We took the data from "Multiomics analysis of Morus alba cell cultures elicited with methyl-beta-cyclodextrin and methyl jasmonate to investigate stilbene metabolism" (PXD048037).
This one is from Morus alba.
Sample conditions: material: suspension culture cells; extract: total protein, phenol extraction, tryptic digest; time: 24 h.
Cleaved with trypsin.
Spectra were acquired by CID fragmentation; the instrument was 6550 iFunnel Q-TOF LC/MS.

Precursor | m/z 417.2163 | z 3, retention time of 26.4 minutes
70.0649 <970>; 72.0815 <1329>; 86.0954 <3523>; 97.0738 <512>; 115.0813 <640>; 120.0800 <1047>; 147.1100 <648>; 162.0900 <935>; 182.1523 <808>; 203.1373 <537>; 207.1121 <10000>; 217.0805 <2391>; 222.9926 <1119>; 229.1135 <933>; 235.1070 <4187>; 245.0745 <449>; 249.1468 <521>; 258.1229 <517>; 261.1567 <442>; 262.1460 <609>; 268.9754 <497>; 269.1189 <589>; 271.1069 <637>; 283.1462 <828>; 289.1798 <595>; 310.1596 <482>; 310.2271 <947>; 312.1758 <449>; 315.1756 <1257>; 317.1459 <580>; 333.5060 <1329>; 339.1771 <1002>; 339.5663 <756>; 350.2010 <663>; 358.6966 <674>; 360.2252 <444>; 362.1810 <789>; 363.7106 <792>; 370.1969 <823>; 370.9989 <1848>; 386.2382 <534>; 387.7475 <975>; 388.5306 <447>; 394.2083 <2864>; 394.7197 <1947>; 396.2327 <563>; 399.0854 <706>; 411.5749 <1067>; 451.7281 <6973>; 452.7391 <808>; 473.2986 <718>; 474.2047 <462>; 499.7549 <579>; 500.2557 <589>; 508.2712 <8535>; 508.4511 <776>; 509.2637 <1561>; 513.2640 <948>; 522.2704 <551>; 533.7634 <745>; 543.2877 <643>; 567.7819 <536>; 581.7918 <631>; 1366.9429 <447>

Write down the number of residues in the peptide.
12 residues long.

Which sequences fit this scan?
SFIDASRPGGSR
How sure: very strong

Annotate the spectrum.
70.0649 (imm. P), 86.0954 (imm. L/I), 120.0800 (imm. F), 207.1121 (a2), 235.1070 (b2), 261.1567 (int FI), 262.1460 (y2), 315.1756 (y6^2+), 339.1771 (y10^3+), 358.6966 (y7^2+), 394.2083 (y8^2+), 451.7281 (y9^2+), 499.7549 (y10-NH3^2+), 500.2557 (y10-NH3^2+ isotope), 508.2712 (y10^2+), 581.7918 (y11^2+)